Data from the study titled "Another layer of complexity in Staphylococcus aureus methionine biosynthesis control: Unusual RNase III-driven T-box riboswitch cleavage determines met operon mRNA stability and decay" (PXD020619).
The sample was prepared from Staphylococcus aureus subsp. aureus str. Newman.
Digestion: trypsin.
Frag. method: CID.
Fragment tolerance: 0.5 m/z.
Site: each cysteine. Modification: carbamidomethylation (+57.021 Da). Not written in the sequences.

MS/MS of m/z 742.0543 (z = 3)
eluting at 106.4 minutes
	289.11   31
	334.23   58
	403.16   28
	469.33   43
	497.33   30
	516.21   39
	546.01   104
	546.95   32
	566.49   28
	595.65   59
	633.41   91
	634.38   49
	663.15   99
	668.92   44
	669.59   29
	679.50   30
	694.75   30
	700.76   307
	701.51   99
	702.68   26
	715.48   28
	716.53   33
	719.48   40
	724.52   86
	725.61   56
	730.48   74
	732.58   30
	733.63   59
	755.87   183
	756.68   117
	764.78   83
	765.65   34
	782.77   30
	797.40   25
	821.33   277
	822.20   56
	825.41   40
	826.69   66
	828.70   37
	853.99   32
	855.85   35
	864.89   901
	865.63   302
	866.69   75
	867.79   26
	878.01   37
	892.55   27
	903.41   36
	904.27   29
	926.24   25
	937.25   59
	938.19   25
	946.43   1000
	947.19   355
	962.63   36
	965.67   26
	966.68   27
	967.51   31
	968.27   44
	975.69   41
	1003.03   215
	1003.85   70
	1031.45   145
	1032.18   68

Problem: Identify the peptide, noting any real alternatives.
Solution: YGLYSIQPIVKDDVSEELR
Chance of being right: 99%
Other candidates: -

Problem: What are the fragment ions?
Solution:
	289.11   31 [unknown]
	334.23   58 [b3]
	403.16   28 [unknown]
	469.33   43 [unknown]
	497.33   30 [b4]
	516.21   39 [unknown]
	546.01   104 [y9^2]
	546.95   32 [unknown]
	566.49   28 [unknown]
	595.65   59 [unknown]
	633.41   91 [y5]
	634.38   49 [y5+i]
	663.15   99 [unknown]
	668.92   44 [unknown]
	669.59   29 [unknown]
	679.50   30 [unknown]
	694.75   30 [unknown]
	700.76   307 [y12^2]
	701.51   99 [unknown]
	702.68   26 [unknown]
	715.48   28 [unknown]
	716.53   33 [unknown]
	719.48   40 [unknown]
	724.52   86 [unknown]
	725.61   56 [unknown]
	730.48   74 [unknown]
	732.58   30 [y6]
	733.63   59 [unknown]
	755.87   183 [y13-18^2 or y13-17^2]
	756.68   117 [unknown]
	764.78   83 [y13^2]
	765.65   34 [unknown]
	782.77   30 [unknown]
	797.40   25 [unknown]
	821.33   277 [y14^2]
	822.20   56 [unknown]
	825.41   40 [b7]
	826.69   66 [unknown]
	828.70   37 [unknown]
	853.99   32 [unknown]
	855.85   35 [unknown]
	864.89   901 [y15^2]
	865.63   302 [unknown]
	866.69   75 [unknown]
	867.79   26 [unknown]
	878.01   37 [unknown]
	892.55   27 [unknown]
	903.41   36 [unknown]
	904.27   29 [unknown]
	926.24   25 [unknown]
	937.25   59 [unknown]
	938.19   25 [unknown]
	946.43   1000 [y16^2]
	947.19   355 [unknown]
	962.63   36 [y8]
	965.67   26 [unknown]
	966.68   27 [unknown]
	967.51   31 [unknown]
	968.27   44 [unknown]
	975.69   41 [unknown]
	1003.03   215 [y17^2]
	1003.85   70 [unknown]
	1031.45   145 [y18^2]
	1032.18   68 [unknown]